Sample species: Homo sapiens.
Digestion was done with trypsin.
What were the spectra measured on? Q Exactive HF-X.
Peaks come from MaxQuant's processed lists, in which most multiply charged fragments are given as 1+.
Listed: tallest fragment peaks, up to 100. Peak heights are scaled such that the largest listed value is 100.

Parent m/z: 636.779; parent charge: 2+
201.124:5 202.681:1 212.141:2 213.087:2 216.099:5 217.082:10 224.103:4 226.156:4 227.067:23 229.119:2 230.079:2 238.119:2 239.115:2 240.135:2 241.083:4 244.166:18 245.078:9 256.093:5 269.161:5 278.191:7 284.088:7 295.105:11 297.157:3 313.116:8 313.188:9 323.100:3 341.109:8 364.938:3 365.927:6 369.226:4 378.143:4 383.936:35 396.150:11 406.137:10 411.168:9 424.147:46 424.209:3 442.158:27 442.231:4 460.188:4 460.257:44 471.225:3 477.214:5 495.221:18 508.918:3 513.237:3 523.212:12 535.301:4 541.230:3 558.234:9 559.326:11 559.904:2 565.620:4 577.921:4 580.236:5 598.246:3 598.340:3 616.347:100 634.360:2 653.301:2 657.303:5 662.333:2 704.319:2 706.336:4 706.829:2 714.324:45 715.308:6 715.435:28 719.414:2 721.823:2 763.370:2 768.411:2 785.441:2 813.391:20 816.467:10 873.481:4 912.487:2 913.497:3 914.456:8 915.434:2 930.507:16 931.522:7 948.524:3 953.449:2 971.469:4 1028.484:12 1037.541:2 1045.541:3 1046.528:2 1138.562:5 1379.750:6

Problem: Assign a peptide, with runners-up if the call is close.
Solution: EDGGTVGVFS[Phospho]PK
Match probability: 0.99

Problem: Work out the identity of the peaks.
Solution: 244.166 is y(2) | 411.168 is y(3) | 558.234 is y(4) | 657.303 is y(5) | 714.324 is y(6) | 813.391 is y(7) | 971.469 is y(9) | 1028.484 is y(10) | 245.078 is b(2) | 226.156 is y(2)-18 | 313.188 is y(3)-98 | 460.257 is y(4)-98 | 559.326 is y(5)-98 | 616.347 is y(6)-98 | 816.467 is y(8)-98 | 873.481 is y(9)-98 | 953.449 is y(9)-18 | 930.507 is y(10)-98 | 1045.541 is y(11)-98 | 227.067 is b(2)-18 | 284.088 is b(3)-18 | 341.109 is b(4)-18 | 442.158 is b(5)-18 | 541.230 is b(6)-18 | 598.246 is b(7)-18 | 217.082 is a(2) | 201.124 is int. TV | 216.099 is int. GGT | 230.079 is int. DGG

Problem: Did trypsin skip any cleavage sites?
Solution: The peptide contains none.